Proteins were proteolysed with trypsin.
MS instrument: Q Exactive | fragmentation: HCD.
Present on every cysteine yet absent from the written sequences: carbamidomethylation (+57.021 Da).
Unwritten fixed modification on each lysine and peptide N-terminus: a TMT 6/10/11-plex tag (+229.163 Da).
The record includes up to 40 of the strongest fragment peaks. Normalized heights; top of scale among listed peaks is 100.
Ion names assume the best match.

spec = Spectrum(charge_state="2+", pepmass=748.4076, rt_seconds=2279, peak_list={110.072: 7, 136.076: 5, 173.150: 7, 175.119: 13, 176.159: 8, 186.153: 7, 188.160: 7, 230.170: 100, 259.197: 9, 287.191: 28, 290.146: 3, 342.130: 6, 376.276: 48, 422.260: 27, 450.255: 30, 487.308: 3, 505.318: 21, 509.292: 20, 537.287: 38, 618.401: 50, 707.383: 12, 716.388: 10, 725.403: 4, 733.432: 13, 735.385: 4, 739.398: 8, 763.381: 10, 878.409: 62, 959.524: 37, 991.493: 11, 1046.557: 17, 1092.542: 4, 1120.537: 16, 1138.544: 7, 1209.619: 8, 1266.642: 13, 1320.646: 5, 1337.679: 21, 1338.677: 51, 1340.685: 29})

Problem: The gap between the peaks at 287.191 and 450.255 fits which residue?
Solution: The gap amounts to 163.064; the matching residue is tyrosine (Y) at residue mass 163.063.

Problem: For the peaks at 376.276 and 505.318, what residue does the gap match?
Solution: Delta = 129.042; match: glutamate (E) (residue mass 129.043).

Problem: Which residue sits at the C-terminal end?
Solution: Lysine (K).

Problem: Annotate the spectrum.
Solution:
376.276	y1
505.318	y2
618.401	y3
733.432	y4
959.524	y6
1046.557	y7
1209.619	y8
287.191	b1
450.255	b2
537.287	b3
763.381	b5
878.409	b6
991.493	b7
1120.537	b8
487.308	y2-H2O
259.197	a1
422.260	a2
509.292	a3
735.385	a5
1092.542	a8
739.398	p-H2O++
342.130	internal PED
136.076	Y immonium
230.170	whole tag

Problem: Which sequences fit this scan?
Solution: GYSPEDLEK
Match probability: 0.99

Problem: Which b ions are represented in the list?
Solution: b1, b2, b3, b5, b6, b7 and b8.

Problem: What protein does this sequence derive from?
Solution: Gem-associated protein 6 (Gemin6, A6H9R3), residues 92 to 100.

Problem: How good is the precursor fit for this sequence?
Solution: With a calculated m/z of 748.4059, the error comes to +2.3 ppm.